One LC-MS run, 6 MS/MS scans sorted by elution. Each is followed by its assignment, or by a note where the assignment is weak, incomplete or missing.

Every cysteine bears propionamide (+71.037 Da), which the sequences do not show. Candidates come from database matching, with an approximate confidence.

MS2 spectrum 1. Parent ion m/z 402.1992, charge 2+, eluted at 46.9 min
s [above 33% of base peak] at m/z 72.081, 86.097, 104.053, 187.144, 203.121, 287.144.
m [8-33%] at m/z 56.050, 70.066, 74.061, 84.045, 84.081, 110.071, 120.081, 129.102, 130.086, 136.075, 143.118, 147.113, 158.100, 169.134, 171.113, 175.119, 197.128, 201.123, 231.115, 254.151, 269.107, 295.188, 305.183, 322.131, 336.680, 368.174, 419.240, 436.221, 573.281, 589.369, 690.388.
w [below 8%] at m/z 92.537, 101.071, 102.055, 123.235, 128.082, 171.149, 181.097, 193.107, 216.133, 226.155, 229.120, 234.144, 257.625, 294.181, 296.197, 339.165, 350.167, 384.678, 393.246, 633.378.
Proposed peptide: MVHMASK
How sure: high
Chemical formula: C33H58N10O9S2
Intensity explained: 45%
Protein: Glyceraldehyde-3-phosphate dehydrogenase (GAPDH, P10096)
Location: 326-332
Termini: one end was not made by the enzyme
Stretches of unproven order: none
Matched peaks: 72.081 is imm. V, 84.081 is imm. K-NH3, 104.053 is imm. M, 110.071 is imm. H, 129.102 is y1-H2O, 130.086 is y1-NH3, 147.113 is y1, 203.121 is a2, 216.133 is y2-H2O, 231.115 is b2, 234.144 is y2, 287.144 is y5²⁺, 305.183 is y3, 336.680 is y6²⁺, 350.167 is b3-H2O, 368.174 is b3, 436.221 is y4, 573.281 is y5

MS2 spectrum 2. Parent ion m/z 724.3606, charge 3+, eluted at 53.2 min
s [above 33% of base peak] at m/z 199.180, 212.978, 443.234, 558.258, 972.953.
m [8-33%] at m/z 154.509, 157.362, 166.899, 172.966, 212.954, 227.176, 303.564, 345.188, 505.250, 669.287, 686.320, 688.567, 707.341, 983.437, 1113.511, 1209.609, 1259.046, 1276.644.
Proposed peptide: LISVDTEHSNIYLQN(deam)GPNR
How sure: fairly high
Chemical formula: C93H147N27O33
Intensity explained: 62%
Protein: ferroxidase (CP, A0A3Q1NJB1)
Location: 44-62
Stretches of unproven order: S3-E7, S9-I11, Y12-L13, G16-R19
Matched peaks: 199.180 is a2, 227.176 is b2, 443.234 is y4, 558.258 is y5, 669.287 is y6-NH3, 686.320 is y6, 707.341 is y12²⁺, 972.953 is y17²⁺, 1209.609 is b11, 1276.644 is y11

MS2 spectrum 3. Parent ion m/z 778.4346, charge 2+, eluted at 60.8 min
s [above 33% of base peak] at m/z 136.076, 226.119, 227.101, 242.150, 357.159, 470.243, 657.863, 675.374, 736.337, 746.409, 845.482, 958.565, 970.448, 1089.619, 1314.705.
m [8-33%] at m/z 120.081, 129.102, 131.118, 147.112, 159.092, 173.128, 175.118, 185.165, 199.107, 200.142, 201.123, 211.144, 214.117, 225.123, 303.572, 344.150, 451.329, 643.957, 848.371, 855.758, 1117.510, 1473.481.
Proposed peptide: IQPQMLVAGATSIAR
How sure: high
Chemical formula: C67H118N20O20S
Intensity explained: 46%
Protein: Vinculin (VCL, A0ABI0NNT6)
Location: 744-758
Termini: one end was not made by the enzyme
Stretches of unproven order: I1-Q2, P3-Q4, G9-A14
Matched peaks: 175.118 is y1, 225.123 is b2-NH3, 242.150 is b2, 357.159 is internal PQM, 470.243 is internal PQML, 657.863 is y13²⁺, 675.374 is y7, 746.409 is y8, 845.482 is y9, 958.565 is y10, 1089.619 is y11, 1314.705 is y13

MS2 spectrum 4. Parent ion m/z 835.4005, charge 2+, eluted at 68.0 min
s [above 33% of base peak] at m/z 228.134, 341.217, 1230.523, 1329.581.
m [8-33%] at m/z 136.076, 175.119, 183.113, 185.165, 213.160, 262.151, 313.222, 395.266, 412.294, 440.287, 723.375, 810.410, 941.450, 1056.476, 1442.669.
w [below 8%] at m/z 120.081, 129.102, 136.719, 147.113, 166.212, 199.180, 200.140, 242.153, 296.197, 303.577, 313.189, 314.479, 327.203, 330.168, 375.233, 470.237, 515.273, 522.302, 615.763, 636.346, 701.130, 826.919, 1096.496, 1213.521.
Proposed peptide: GAVLVCDMSSNFLSR
How sure: high
Chemical formula: C70H116N20O23S2
Intensity explained: 83%
Protein: Phosphoserine aminotransferase (PSAT1, A0A3S5ZPF7)
Location: 238-252
Stretches of unproven order: G1-V3
Matched peaks: 120.081 is imm. F, 175.119 is y1, 185.165 is internal VL-CO, 200.140 is a3, 213.160 is internal VL, 228.134 is b3, 262.151 is y2, 313.222 is a4, 341.217 is b4, 375.233 is y3, 412.294 is a5, 440.287 is b5, 522.302 is y4, 615.763 is y10²⁺, 636.346 is y5, 723.375 is y6, 810.410 is y7, 941.450 is y8, 1056.476 is y9, 1230.523 is y10, 1329.581 is y11, 1442.669 is y12

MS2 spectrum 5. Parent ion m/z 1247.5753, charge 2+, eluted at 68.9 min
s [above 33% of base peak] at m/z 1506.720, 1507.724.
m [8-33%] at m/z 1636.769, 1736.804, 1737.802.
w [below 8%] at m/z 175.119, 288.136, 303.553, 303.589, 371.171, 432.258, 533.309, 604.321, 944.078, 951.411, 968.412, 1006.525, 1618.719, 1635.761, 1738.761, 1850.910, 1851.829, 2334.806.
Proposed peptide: FASYCLTEPGSGSDAASLMTSAVR with an M+2 precursor
How sure: fairly high
Chemical formula: C105H166N28O38S2
Intensity explained: 81%
Protein: Isobutyryl-CoA dehydrogenase, mitochondrial (ACAD8, Q0NXR6)
Location: 156-179
Stretches of unproven order: F1-L6, P9-D14, A15-M19, S21-V23
Matched peaks: 175.119 is y1, 288.136 is b3-H2O, 432.258 is y4, 533.309 is y5, 968.412 is b8-H2O, 1006.525 is y10, 1506.720 is y16, 1507.724 is y16 M+1, 1618.719 is y17-NH3, 1635.761 is y17, 1636.769 is y17 M+1, 1736.804 is y18, 1737.802 is y18 M+1

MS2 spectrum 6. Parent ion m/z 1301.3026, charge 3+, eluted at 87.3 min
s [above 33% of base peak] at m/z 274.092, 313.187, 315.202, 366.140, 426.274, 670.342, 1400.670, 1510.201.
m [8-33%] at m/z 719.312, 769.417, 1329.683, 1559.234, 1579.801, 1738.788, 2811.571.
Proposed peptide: LQAIEDLVSMPDIFMDTSYAIAM(ox)HFNLSTSQVPAK with an M+2 precursor
How sure: very low
Competing matches: LQAIEDLVSMPDIFM(ox)DTSYAIAMHFNLSTSQVPAK with an M+2 precursor, very low
Same sequence; the site is what is uncertain.
Matched peaks under the best match: 313.187 is b3, 315.202 is y3, 426.274 is b4, 670.342 is b6, 1400.670 is y25²⁺, 1559.234 is y28²⁺

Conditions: The sample was obtained from Bos taurus. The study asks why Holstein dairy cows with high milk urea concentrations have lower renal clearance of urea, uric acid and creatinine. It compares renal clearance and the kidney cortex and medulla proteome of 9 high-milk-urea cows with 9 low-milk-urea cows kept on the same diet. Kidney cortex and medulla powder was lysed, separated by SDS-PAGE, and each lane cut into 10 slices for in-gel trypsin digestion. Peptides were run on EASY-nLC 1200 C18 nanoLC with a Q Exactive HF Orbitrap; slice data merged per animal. Conditions of this sample: strain: German Holstein; material: kidney cortex and medulla; medium: total mixed ration, 15% crude protein. Protein digestion was performed with trypsin. Spectra were acquired on Q Exactive HF.